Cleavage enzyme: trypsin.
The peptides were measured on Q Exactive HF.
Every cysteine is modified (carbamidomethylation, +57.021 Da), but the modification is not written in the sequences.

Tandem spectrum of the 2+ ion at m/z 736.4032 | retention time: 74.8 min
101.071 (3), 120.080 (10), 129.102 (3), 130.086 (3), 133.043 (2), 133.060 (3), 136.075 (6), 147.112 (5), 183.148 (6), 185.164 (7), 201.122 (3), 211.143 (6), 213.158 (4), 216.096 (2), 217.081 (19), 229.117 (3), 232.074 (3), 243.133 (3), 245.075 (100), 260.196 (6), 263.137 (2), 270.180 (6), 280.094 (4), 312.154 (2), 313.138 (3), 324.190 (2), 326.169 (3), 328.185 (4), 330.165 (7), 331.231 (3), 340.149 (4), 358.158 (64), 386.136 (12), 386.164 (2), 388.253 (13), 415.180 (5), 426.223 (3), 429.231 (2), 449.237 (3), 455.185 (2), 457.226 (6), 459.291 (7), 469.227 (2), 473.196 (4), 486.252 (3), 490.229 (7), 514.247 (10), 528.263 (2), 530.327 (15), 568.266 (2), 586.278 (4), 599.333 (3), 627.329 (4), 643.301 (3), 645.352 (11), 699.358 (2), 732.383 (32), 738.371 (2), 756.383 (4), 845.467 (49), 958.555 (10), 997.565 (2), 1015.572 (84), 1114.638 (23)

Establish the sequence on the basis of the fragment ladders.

With m/z 736.4032 and charge 2+, the precursor has a neutral mass of 1470.792 Da.

Reading from the C-terminal end, the y series starts at water plus a proton (19.018):
y1 147.112: +128.094 = K
y2 260.196: +113.084 = L/I
y3 331.231: +71.035 = A
y4 388.253: +57.022 = G
y5 459.291: +71.038 = A
y6 530.327: +71.036 = A
y7 645.352: +115.025 = D
y8 732.383: +87.031 = S
y9 845.467: +113.084 = L/I
y10 958.555: +113.088 = L/I
y11 1015.572: +57.017 = G
y12 1114.638: +99.066 = V
MH+ - last y ion: 357.16 = an unread stretch

b ladder from the N-terminus, baseline proton = 1.007:
b2 245.075: +244.068 = possibly D + E (order not shown)
b3 358.158: +113.083 = L/I
b4 457.226: +99.068 = V
b5 514.247: +57.021 = G
b6 627.329: +113.082 = L/I

From these steps alone: [gap 244.068]LVGLLSDAAGALK. Mass does not tell L from I, so L stands for either.

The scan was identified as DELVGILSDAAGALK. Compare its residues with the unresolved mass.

DE accounts for the 244.068 gap (calc. 244.070).
Whole peptide: calculated 1470.793 Da, measured 1470.792.

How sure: near certain
Annotation:
* 147.112 = y1
* 260.196 = y2
* 331.231 = y3
* 388.253 = y4
* 459.291 = y5
* 530.327 = y6
* 645.352 = y7
* 732.383 = y8
* 845.467 = y9
* 958.555 = y10
* 1015.572 = y11
* 1114.638 = y12
* 245.075 = b2
* 358.158 = b3
* 457.226 = b4
* 514.247 = b5
* 627.329 = b6
* 129.102 = y1-18
* 130.086 = y1-17
* 997.565 = y11-18
* 340.149 = b3-18
* 217.081 = a2
* 330.165 = a3
* 429.231 = a4
* 486.252 = a5
* 599.333 = a6
* 185.164 = internal-LV-28
* 201.122 = internal-LS
* 213.158 = internal-LV
* 243.133 = internal-EL
* 270.180 = internal-LVG